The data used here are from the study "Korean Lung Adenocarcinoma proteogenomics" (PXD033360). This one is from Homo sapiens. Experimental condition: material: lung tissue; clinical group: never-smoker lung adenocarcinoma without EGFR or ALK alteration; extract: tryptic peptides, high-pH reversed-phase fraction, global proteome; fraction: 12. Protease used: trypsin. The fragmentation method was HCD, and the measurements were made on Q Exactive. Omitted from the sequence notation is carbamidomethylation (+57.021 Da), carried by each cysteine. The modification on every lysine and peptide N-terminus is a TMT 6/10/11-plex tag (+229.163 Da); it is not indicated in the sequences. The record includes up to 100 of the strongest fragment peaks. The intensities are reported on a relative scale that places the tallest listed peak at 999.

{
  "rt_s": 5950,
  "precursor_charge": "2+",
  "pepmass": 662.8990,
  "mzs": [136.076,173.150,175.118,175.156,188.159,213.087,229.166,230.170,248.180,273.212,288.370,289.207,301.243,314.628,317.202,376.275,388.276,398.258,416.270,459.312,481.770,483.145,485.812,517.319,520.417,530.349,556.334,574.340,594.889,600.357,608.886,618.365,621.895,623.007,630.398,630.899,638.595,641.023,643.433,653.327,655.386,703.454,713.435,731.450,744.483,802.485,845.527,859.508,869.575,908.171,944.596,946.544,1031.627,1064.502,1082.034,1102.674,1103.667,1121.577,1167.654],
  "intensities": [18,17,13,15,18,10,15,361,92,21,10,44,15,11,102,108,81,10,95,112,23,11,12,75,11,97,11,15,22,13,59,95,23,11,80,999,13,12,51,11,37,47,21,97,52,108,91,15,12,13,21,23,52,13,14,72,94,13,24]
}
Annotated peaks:
y_1 +K	376.275
b_1 +S	317.202
b_2 +V	416.270
b_3 +T	517.319
b_4 +T	618.365
b_5 +L	731.450
b_6 +A	802.485
y_2-CH4SO	459.312
y_3-CH4SO	530.349
y_4-CH4SO	643.433
y_5-CH4SO	744.483
y_6-CH4SO	845.527
y_7-CH4SO	944.596
b_2-H2O	398.258
b_4-H2O	600.357
b_5-H2O	713.435
a_1	289.207
a_2	388.276
a_5	703.454
prec-CH4SO 2+	630.899
intact tag	230.170
ID: SVTTLAM[+15.9949]K
Confidence: high, 99%
Other contenders: nothing close
Modifications: oxidation on M7; Elemental formula: C52[13C]8H107N11[15N]2O17S; Calculated monoisotopic mass: 1323.7838 Da; Error: -0.2 ppm; Matched intensity: 74%; Bonds covered: 7 of 7; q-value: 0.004; Taxon: Homo sapiens; Stretches of unproven order: none